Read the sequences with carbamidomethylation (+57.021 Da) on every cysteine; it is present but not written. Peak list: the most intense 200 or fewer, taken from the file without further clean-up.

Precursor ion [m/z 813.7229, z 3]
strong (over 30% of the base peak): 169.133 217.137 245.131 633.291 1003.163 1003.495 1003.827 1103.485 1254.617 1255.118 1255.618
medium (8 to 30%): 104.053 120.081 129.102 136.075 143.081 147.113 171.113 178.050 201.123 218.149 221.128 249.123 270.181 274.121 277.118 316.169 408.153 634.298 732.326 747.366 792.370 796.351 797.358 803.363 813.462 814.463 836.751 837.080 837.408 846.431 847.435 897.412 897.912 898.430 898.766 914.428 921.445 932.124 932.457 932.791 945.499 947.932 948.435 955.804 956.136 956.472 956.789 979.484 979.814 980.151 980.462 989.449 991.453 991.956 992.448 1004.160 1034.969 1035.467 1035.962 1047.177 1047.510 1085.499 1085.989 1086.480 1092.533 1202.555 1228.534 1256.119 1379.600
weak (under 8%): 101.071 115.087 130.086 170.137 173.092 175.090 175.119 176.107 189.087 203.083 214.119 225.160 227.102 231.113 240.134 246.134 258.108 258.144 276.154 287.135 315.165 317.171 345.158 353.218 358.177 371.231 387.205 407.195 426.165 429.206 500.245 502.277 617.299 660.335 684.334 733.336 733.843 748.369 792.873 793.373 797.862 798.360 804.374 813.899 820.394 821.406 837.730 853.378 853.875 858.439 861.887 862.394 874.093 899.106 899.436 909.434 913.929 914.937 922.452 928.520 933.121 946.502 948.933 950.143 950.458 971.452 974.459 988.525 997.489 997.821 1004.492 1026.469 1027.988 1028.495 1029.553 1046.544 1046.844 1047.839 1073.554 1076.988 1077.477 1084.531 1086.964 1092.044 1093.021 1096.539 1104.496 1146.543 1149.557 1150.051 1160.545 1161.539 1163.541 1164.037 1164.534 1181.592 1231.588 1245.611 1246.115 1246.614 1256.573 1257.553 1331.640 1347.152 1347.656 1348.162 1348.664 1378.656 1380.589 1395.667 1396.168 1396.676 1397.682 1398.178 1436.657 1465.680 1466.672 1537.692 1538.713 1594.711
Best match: LGVTSSTAQESFANHLYPEMEK
Reliability: 99%
Competing matches: n/a
Mods: none; Formula: C106H163N27O37S; Intensity explained: 21%; Bonds covered: 19 of 21; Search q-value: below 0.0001; Measured neutral mass: 2438.147 Da; Residues the ladder does not order: N14-H15, P18-E19
Interpreted peaks: 101.071 -> Q immonium, 104.053 -> M immonium, 120.081 -> F immonium, 129.102 -> y1-H2O, 130.086 -> y1-NH3, 136.075 -> Y immonium, 147.113 -> y1, 171.113 -> b2, 258.144 -> y2-H2O, 270.181 -> b3, 276.154 -> y2, 353.218 -> b4-H2O, 371.231 -> b4, 407.195 -> y3, 633.291 -> y5, 634.298 -> y5 13C, 796.351 -> y6, 797.358 -> y6 13C, 798.360 -> y6 13C2, 853.378 -> y14-NH3++, 853.875 -> y14-NH3++ 13C, 861.887 -> y14++, 862.394 -> y14++ 13C, 897.412 -> y15++, 897.912 -> y15++ 13C, 909.434 -> y7, 947.932 -> y16++, 948.435 -> y16++ 13C, 948.933 -> y16++ 13C2, 991.453 -> y17++, 991.956 -> y17++ 13C, 1026.469 -> y18-NH3++, 1034.969 -> y18++, 1035.467 -> y18++ 13C, 1035.962 -> y18++ 13C2, 1076.988 -> y19-NH3++, 1085.499 -> y19++, 1160.545 -> y9, 1161.539 -> y9 13C, 1163.541 -> y21++, 1164.037 -> y21++ 13C, 1164.534 -> y21++ 13C2, 1231.588 -> y10, 1378.656 -> y11, 1465.680 -> y12, 1466.672 -> y12 13C, 1594.711 -> y13

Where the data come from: Peptides were produced with trypsin as the protease. Instrument: Orbitrap Exploris 480; fragmentation: HCD.